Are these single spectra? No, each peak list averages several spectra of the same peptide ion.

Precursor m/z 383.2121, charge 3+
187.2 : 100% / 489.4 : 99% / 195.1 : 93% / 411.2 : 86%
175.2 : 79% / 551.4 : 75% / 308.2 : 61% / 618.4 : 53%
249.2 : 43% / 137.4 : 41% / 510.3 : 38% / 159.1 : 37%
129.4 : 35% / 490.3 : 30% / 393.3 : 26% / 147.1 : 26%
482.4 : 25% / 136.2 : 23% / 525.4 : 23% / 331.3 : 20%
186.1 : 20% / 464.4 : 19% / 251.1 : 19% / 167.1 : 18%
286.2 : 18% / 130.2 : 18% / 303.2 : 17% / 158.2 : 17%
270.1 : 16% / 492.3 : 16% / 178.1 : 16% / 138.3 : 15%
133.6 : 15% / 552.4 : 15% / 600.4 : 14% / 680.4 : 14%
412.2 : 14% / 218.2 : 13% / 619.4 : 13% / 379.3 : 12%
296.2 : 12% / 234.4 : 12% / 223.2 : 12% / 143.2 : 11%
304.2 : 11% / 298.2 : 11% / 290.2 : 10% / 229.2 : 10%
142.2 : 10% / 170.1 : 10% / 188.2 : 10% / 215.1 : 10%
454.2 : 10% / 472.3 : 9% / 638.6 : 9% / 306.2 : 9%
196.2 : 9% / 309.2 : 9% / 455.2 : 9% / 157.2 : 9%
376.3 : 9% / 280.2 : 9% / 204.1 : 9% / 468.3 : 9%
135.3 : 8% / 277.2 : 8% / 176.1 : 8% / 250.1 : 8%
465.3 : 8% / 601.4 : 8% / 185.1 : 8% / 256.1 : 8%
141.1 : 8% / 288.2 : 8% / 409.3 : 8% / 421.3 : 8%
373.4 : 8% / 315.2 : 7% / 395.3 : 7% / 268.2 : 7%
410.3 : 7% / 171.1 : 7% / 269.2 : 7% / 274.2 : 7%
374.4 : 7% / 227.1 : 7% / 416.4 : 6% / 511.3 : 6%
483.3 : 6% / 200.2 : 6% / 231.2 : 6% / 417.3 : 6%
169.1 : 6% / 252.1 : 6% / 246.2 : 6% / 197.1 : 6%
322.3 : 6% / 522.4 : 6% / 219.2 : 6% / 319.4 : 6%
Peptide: HGTDVLGHLAK
Estimated probability: 0.99
Lower-ranked matches: none
Formula: C50H82N16O15
Calculated monoisotopic mass: 1146.6146 Da
Intensity explained: 22%
Cleavages seen: 9 of 10
Residues the ladder does not order: H1-G2
Identified fragments: 147.1 y1, 218.2 y2, 331.3 y3, 468.3 y4, 525.4 y5, 195.1 b2, 296.2 b3, 411.2 b4, 510.3 b5, 680.4 b7, 409.3 b8^2, 200.2 y2-H2O, 167.1 a2, 268.2 a3, 492.3 b5-H2O or b10-H2O^2, 412.2 b4 isotope, 511.3 b5 isotope

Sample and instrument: The biological source of the sample is Zea mays. The fragments were produced by HCD. Expect fragment mass errors of up to 0.5 m/z.